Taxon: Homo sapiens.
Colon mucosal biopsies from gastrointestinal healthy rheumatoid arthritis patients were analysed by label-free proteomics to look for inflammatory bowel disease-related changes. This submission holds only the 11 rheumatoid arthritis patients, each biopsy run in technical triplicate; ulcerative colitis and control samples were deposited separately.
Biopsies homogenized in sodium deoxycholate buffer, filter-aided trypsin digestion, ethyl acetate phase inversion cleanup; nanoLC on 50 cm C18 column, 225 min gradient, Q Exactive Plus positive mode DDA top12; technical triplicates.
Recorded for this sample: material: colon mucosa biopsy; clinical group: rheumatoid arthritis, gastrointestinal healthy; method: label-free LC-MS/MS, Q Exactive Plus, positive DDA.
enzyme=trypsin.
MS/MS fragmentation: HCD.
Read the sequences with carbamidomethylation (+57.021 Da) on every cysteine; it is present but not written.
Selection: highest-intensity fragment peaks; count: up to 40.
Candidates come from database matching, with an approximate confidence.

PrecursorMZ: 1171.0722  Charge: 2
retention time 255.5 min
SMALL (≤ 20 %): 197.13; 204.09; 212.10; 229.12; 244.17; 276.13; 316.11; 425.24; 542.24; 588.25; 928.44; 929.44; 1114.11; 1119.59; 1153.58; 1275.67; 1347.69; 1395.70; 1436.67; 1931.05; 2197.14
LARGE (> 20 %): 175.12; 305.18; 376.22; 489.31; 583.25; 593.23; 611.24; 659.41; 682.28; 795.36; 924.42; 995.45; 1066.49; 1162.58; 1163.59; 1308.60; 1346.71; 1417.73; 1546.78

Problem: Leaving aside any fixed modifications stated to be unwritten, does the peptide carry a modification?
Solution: Yes. Present: acetylation on the N-terminus.

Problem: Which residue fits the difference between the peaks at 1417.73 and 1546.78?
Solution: Peak-to-peak difference 129.05; matches glutamate (E), residue mass 129.04.

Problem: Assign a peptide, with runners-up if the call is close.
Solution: (+42.01)-ASDASHALEAALEQMDGIIAGTK
Estimated confidence: 99%

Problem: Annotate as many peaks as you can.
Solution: y3 at 305.18; b3 at 316.11; y4 at 376.22; y5 at 489.31; a6 at 583.25; b6-H2O at 593.23; b6 at 611.24; y7 at 659.41; b7 at 682.28; b8 at 795.36; b9 at 924.42; b10 at 995.45; b11 at 1066.49; y11 at 1162.58; y11+i at 1163.59; y12 at 1275.67; b13 at 1308.60; y13 at 1346.71; y14 at 1417.73; b14 at 1436.67; y15 at 1546.78

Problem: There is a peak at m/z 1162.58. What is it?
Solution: The peak at m/z 1162.58 is assigned to y11, which represents the last 11 residues (EQMDGIIAGTK), charge 1+.

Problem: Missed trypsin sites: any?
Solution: None were missed.

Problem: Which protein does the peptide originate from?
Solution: Liprin-beta-2 (PPFIBP2, Q8ND30), residues 2 to 24.